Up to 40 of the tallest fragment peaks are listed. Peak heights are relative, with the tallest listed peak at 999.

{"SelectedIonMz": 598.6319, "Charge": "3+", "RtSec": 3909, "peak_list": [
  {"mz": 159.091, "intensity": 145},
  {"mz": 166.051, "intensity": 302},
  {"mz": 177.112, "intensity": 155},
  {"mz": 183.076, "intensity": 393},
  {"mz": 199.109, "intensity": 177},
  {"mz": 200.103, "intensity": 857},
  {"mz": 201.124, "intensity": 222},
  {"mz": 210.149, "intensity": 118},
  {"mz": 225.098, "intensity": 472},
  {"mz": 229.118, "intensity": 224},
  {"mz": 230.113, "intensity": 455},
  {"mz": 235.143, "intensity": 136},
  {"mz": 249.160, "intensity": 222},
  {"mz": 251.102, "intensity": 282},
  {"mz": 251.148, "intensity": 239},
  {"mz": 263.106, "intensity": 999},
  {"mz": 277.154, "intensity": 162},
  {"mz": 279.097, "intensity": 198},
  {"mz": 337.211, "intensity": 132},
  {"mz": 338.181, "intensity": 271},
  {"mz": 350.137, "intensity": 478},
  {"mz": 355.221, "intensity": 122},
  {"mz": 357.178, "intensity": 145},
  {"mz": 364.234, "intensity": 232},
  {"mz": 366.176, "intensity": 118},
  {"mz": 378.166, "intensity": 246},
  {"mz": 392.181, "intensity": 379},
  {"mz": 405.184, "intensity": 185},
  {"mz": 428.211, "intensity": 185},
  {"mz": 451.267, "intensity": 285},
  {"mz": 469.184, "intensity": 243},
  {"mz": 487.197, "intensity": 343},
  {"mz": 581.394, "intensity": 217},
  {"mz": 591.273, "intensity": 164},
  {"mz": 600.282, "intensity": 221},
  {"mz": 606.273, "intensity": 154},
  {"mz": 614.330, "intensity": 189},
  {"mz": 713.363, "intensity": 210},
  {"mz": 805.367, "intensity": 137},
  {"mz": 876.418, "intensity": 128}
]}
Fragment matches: [(166.051, "y1+ +M(ox)"), (263.106, "y2+ +P"), (350.137, "y3+ +S"), (487.197, "y4+ +H"), (600.282, "y5+ +I"), (713.363, "y6+ +L"), (876.418, "y7+ +Y"), (200.103, "b2+ +AQ"), (428.211, "b4+ +LD"), (591.273, "b5+ +Y"), (805.367, "b7+ +VD"), (469.184, "y4-H2O+"), (183.076, "b2-NH3+"), (201.124, "int LD-CO"), (225.098, "int HS"), (229.118, "int LD"), (249.160, "int LY-CO"), (251.102, "int DY-CO"), (251.148, "int IH"), (277.154, "int LY"), (279.097, "int DY"), (338.181, "int IHS"), (357.178, "int QLD"), (364.234, "int LIH"), (378.166, "int DYV"), (392.181, "int LDY"), (451.267, "int LIHS")]
Hits:
1. AQLDYVDLYLIHSPM(ox) [0.99]
Share of listed intensity explained: 78%
Bonds covered: 11 of 14
Source protein: Aldo-keto reductase family 1 member C3 (AKR1C3, P42330)
Organism: Homo sapiens
Observed mass: 1792.874 Da

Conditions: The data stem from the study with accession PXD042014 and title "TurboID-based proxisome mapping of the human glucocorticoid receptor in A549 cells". organism=Homo sapiens. The digesting enzyme was trypsin. Instrument and fragmentation method: Q Exactive HF, HCD.